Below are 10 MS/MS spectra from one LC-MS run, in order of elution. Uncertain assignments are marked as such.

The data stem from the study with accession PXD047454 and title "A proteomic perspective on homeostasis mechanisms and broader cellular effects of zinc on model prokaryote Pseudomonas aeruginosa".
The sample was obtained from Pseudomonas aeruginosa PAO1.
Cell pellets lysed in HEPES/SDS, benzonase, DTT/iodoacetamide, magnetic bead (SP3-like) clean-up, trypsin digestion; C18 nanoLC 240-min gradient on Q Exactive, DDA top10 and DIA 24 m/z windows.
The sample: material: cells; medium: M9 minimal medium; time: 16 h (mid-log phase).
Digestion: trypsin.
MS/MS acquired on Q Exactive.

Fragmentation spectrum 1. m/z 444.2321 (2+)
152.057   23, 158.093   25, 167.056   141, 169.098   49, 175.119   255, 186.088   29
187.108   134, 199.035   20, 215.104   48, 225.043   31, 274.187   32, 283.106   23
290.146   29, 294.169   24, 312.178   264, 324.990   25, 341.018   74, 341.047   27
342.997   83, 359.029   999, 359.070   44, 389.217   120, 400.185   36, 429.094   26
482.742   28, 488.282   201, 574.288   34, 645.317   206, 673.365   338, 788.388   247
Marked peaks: y1 +R 175.119, y2 +D 290.146, y3 +V 389.217, y4 +V 488.282, y6 +GQ 673.365, y7 +D 788.388, b2 +VD 215.104, b4 +GQ 400.185, y1-NH3 158.093, a2 187.108
Suggested sequence: VDGQVVDR - 99%
Precursor mass error: -1.3 ppm
Stretches of unproven order: G3-Q4

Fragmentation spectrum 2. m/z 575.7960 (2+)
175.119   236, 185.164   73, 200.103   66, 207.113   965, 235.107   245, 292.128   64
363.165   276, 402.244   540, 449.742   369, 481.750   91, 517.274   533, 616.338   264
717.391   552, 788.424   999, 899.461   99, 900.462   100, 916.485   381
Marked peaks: y1 +R 175.119, y3 +LN 402.244, y4 +D 517.274, y5 +V 616.338, y6 +T 717.391, y7 +A 788.424, y8 +Q 916.485, b2 +AY 235.107, b3 +Q 363.165, y8-NH3 899.461, y8-H2O²⁺ 449.742, a2 207.113, internal QA 200.103, internal YQ 292.128, y8-NH3+i 900.462
Suggested sequence: AYQATVDLNR - 99%
Precursor mass error: -0.3 ppm
Stretches of unproven order: A1-Y2, L8-N9

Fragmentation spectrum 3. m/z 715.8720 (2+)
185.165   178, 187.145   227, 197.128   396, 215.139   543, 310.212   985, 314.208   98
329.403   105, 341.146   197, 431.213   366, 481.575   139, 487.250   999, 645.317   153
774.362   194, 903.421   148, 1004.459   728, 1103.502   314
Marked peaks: y4 487.250, y6 +GT 645.317, y7 +E 774.362, y8 +E 903.421, y9 +T 1004.459, y10 +V 1103.502, b2 +IT 215.139, b2-H2O 197.128, b3-H2O 310.212, a2 187.145, internal TLV 314.208, internal PNE 341.146
Suggested sequence: ITLVTEEGTPNEK - 99%
Precursor mass error: -0.4 ppm
Stretches of unproven order: I1-T2, G8-T9, P10-K13

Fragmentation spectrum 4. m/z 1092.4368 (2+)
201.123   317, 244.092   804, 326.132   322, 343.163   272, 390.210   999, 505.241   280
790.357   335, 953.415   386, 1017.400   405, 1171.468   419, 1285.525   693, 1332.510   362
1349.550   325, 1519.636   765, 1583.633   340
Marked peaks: y4 390.210, y5 +D 505.241, y9 1017.400, y12 +NSM 1349.550, y14 +SF 1583.633, y8-CH4SO 790.357, y9-CH4SO 953.415, y12-CH4SO 1285.525, y12-NH3 1332.510, y14-CH4SO 1519.636, b3-H2O 326.132, a2 201.123, internal DQ 244.092, internal VDQ 343.163
Suggested sequence: EVDQESFNSMYM[+15.9949]MADSGAR - 50% or EVDQESFNSMYMM[+15.9949]ADSGAR - 35%
These differ only in where the modification sits.

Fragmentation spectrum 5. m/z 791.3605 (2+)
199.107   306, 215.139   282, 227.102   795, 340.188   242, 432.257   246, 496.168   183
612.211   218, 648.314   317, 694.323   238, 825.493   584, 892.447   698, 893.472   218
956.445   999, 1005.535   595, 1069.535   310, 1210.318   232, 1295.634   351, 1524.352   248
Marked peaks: y4 432.257, y6 +M[+15.9949]D 694.323, y8 +YV 956.445, y9 +I 1069.535, y11 +PE 1295.634, y11²⁺ 648.314, y8-CH4SO 892.447, y9-CH4SO 1005.535, b5-NH3 496.168, internal PEI 340.188
Suggested sequence: DGNPEIYVM[+15.9949]DLGSR - 90%
Precursor mass error: -4.8 ppm
Stretches of unproven order: D1-N3, P4-E5, Y7-V8, M9-D10, L11-R14

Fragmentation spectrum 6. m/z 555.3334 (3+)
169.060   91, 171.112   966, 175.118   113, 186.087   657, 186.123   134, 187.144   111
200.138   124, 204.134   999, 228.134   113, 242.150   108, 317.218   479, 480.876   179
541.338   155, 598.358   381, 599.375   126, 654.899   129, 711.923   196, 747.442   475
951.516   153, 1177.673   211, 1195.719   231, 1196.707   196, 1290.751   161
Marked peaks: y2 +GK 204.134, y3 +L 317.218, y10²⁺ 541.338, y11 +N 1195.719, y11²⁺ 598.358, y12²⁺ +I 654.899, y13²⁺ +N 711.923, y14²⁺ +A 747.442, b2 +AV 171.112, b3 +A 242.150, y2-H2O 186.123, internal AN 186.087, internal NI-CO 200.138, internal NI 228.134
Suggested sequence: AVANINGPIRDLLLGK - 90%
Precursor mass error: +0.2 ppm
Stretches of unproven order: A1-V2, G7-L13, G15-K16

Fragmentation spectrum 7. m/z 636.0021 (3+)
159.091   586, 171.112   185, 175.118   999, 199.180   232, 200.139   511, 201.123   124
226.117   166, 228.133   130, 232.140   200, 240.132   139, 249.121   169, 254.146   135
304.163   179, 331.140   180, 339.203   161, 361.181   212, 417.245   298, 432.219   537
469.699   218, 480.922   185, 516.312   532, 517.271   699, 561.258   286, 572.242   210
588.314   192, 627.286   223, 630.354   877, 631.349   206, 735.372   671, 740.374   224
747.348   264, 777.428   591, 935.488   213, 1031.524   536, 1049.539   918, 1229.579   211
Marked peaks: y1 +R 175.118, y2 +E 304.163, y3 +L 417.245, y4 +V 516.312, y5 +N 630.354, y6 +F 777.428, y8 +GT 935.488, y10 +GG 1049.539, y10-H2O 1031.524, b8-H2O 740.374, internal GI 171.112, internal TV 201.123, internal GLG 228.133, internal TF 249.121
Suggested sequence: VGIC[+57.0215]GLGTVGGGTFNVLER - 90%
Precursor mass error: +3.5 ppm
Stretches of unproven order: V1-V9, G12-T13

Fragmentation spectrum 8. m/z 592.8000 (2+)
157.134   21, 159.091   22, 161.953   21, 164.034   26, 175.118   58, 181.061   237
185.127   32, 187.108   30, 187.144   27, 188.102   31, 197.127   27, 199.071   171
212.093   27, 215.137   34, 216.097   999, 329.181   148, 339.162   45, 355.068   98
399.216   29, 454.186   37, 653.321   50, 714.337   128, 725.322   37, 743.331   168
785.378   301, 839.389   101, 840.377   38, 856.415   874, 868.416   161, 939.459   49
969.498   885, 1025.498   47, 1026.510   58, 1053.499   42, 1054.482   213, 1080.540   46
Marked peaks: y1 +R 175.118, y3 +SH 399.216, y6 +SEQ 743.331, y7 +I 856.415, y8 +I 969.498, b2 +SQ 216.097, b3 +I 329.181, y6-H2O 725.322, y7-NH3 839.389, y9-NH3 1080.540, b2-NH3 199.071, a2 188.102
Suggested sequence: SQIISEQSHR - 65% or QSIISEQSHR - 10%
The order of two neighbouring residues is in doubt.

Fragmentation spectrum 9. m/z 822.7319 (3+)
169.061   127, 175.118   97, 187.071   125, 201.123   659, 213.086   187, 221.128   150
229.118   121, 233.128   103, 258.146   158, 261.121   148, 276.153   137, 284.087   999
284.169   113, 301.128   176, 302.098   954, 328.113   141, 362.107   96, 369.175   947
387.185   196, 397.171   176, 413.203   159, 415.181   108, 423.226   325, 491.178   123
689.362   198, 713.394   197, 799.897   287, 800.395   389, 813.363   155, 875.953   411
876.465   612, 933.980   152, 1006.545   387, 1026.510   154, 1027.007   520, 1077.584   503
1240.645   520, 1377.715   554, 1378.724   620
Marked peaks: y2 +EK 276.153, y3 +F 423.226, y9 1006.545, y10 +A 1077.584, y11 +Y 1240.645, y12 +H 1377.715, y12²⁺ 689.362, y15²⁺ +PYI 875.953, y18²⁺ +ADD 1026.510, b2 +EG 187.071, b3 +D 302.098, b4 +I 415.181, y2-H2O 258.146, b2-H2O 169.061, b3-H2O 284.087, b4-H2O 397.171, a4 387.185, internal SI 201.123, internal DP 213.086, internal DI 229.118, internal PY-CO 233.128, internal PY 261.121, internal HY 301.128, internal DDP 328.113, internal DDPY 491.178, y12+i 1378.724
Suggested sequence: EGDIADDPYIHYAASIQALFEK - 90%
Precursor mass error: -0.5 ppm
Stretches of unproven order: E1-G2, A5-D7, P8-I10, A14-L19, E21-K22

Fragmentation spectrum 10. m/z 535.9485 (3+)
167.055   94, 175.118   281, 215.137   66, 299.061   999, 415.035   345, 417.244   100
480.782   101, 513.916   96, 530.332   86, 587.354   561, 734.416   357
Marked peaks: y1 +R 175.118, y3 +IE 417.244, y4 +L 530.332, y5 +G 587.354, y6 +F 734.416
Suggested sequence: LQAMADELFGLIER - 90%
Precursor mass error: +0.3 ppm
Stretches of unproven order: L1-L8, I12-E13